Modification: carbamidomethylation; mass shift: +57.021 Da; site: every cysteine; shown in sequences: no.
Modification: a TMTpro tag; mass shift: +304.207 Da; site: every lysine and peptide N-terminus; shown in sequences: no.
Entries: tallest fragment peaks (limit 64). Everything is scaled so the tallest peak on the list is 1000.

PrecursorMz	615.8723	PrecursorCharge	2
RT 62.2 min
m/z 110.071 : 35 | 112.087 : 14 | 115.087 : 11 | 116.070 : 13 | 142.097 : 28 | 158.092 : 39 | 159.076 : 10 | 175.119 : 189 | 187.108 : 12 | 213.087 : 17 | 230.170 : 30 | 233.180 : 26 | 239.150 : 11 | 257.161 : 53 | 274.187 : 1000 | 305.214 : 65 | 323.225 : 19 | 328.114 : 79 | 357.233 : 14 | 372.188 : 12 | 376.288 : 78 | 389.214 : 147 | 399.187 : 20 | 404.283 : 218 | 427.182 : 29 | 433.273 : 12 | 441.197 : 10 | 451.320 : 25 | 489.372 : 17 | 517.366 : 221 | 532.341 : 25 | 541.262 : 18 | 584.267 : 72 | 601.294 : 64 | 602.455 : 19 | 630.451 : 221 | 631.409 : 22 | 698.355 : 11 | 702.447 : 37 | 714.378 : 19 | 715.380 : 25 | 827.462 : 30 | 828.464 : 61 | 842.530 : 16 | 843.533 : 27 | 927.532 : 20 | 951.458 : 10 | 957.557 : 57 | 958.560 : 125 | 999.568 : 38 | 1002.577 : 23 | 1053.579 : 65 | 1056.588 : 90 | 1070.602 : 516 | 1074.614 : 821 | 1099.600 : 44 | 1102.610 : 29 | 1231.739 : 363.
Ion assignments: 274.187 y2, 630.451 b3, 517.366 b2, 404.283 b1, 175.119 y1, 389.214 y3, 328.114 internal PDD, 376.288 a1, 584.267 y5-NH3, 305.214 cleaved tag, 601.294 y5, 957.557 b6, 257.161 y2-NH3, 158.092 y1-NH3, 827.462 y7, 427.182 internal PDDV, 602.455 a3, 714.378 y6, 213.087 internal PD, 489.372 a2, 842.530 b5, 112.087 R-NH3 immonium, 372.188 y3-NH3, 441.197 internal LPDD
Putative IDs:
1. VILPDDVR - near certain
Modifications: only the fixed ones | Formula: C49[13C]7H96N12[15N]2O16 | Share of listed intensity explained: 50% | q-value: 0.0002 | Protein match: Rab-like protein 6 (Rabl6, A6JT87) | Location: 185-192 | Protein's organism: Rattus norvegicus | Observed mass: 1229.730 Da

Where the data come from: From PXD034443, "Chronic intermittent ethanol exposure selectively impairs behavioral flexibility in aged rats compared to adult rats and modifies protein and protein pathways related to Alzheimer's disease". The sample was sourced from Rattus norvegicus. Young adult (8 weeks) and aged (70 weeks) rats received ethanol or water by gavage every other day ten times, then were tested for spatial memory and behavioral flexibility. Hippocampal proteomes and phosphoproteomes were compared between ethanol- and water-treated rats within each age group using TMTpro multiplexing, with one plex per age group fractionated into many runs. Cleavage enzyme: trypsin. Instrument | Q Exactive HF.